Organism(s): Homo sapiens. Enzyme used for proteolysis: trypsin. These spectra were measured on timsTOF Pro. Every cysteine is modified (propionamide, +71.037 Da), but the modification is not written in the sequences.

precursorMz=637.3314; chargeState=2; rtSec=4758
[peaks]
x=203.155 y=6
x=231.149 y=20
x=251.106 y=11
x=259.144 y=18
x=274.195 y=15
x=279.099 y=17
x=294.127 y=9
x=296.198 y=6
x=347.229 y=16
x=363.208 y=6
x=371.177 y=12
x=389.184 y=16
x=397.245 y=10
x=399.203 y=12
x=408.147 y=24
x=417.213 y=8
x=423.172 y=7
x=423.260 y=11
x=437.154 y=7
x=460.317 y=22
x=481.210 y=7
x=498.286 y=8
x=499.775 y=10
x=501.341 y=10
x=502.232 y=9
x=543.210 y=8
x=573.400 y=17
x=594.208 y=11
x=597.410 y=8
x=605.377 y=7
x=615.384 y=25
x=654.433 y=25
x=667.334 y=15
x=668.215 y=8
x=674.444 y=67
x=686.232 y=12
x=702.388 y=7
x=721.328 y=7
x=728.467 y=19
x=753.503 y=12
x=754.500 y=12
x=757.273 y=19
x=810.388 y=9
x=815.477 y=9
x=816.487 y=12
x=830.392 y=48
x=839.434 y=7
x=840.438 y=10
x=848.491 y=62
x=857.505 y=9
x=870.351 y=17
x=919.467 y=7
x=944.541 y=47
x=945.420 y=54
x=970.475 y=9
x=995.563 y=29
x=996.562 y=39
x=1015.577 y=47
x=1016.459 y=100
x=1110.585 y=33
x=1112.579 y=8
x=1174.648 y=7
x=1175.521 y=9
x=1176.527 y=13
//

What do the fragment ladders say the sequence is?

A precursor at m/z 637.3314 with charge 2+ means a neutral mass of 1272.648 Da.

y ladder, starting at 19.018 for water plus a proton, read from the C-terminus:
y(n) 347.229: +328.211 = a gap, left open
y(n) 460.317: +113.088 = L/I
y(n) 573.400: +113.083 = L/I
y(n) 674.444: +101.044 = T
y(n) 848.491: +174.047 = C(+71.04)
y(n) 995.563: +147.072 = F
y(n) 1110.585: +115.022 = D
Subtracting the last y ion from MH+: 163.07 = Y

Result: YDFCTLL[gap 328.211], incomplete where a mass is shown. L = Leu or Ile.

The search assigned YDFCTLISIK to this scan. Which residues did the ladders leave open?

Gap 328.211 -> SIK (328.211)
Its calculated mass is 1272.642 Da, and the precursor gives 1272.648.

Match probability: 99%
Ions assigned:
y3	347.229
y4	460.317
y5	573.400
y6	674.444
y7	848.491
y8	995.563
y8 2+	498.286
y9	1110.585
b2	279.099
a2	251.106
internal CTL-H2O	371.177
internal CTL	389.184
internal FCT	423.172